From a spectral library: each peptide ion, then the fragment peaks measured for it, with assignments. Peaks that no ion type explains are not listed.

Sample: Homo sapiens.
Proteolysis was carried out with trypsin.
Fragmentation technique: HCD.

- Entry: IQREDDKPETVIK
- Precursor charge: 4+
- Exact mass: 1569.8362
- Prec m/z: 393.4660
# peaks
102.055: 7% "Imm-E"
129.102: 100% "y1-H2O"
130.086: 44% "y1-NH3"
147.113: 46% "y1"
260.197: 11% "y2"
310.139: 7% "PET-H2O internal"
328.148: 11% "PET internal"
343.707: 33% "y6++"
427.217: 11% "PETV internal"
460.313: 9% "y4"
465.267: 10% "y8++"
486.590: 42% "y12+++"
529.236: 26% "QRED internal"
589.357: 7% "y5"
686.407: 51% "y6"
Confidence: 99%